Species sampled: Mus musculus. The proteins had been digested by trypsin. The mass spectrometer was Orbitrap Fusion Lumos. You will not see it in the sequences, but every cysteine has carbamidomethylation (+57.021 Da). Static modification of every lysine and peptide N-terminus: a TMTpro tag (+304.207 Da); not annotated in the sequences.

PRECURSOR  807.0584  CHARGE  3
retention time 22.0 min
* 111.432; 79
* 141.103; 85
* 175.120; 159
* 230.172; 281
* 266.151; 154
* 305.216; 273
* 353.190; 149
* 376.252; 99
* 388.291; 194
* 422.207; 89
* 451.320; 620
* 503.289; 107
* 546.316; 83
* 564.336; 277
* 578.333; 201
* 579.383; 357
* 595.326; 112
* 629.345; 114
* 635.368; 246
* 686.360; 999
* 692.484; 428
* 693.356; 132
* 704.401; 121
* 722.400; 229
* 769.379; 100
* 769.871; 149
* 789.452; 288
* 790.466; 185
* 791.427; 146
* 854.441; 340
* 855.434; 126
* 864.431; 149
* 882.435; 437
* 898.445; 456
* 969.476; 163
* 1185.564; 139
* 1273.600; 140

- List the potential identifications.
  {"ASTASCPPASSEAPDGPTNAAR": "99%"}

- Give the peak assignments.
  [(175.120, "y1+"), (266.151, "int(PPA)"), (305.216, "intact tag"), (376.252, "b1+"), (546.316, "b3-H2O+"), (564.336, "b3+"), (629.345, "y6+"), (635.368, "b4+"), (686.360, "y7+"), (704.401, "b5-H2O+"), (722.400, "b5+"), (769.379, "y16++"), (854.441, "a6+"), (864.431, "b6-H2O+"), (882.435, "b6+"), (898.445, "y9+"), (969.476, "y10+"), (1185.564, "y12+")]

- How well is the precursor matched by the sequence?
  The error is +5.3 ppm relative to the theoretical m/z of 807.0541.